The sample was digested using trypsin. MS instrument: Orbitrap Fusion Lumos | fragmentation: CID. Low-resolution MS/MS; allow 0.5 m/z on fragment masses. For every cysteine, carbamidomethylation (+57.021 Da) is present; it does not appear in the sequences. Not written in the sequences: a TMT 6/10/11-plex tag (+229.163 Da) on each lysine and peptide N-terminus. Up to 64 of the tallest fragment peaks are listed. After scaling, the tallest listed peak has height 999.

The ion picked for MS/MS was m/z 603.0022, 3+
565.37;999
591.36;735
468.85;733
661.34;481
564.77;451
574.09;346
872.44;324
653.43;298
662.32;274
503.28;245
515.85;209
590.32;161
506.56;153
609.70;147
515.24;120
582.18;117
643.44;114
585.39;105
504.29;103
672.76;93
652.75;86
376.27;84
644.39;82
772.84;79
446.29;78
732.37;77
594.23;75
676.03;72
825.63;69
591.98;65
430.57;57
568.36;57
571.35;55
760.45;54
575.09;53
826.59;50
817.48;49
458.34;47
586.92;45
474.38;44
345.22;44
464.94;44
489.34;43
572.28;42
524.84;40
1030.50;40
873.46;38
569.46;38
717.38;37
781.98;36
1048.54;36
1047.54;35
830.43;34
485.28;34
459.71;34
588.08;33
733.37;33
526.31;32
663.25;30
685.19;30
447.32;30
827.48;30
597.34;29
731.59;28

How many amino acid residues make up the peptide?
Residue count: 15.

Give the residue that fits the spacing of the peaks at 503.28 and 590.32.
The spacing comes out at 87.04. That corresponds to serine (S), residue mass 87.03.

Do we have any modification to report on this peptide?
No modifications to list.

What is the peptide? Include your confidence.
PLQYQSTVASGTVAR (0.99)

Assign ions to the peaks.
y3 (345.22); y4 (446.29); y4 13C (447.32); y5-H2O (485.28); y5 (503.28); y5 13C (504.29); b7-H2O^2 (515.24); b8-H2O^2 (564.77); b3 (568.36); b8^2 (574.09); y6 (590.32); b9^2 (609.70); b10^2 (652.75); y7 (661.34); y7 13C (662.32); y8 (760.45); b7 (1047.54)

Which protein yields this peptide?
Nucleolar GTP-binding protein 2 (GNL2, Q13823), residues 59 to 73.

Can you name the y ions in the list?
y3, y4, y5, y6, y7 and y8.

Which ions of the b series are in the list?
b3, b7, b8, b9 and b10.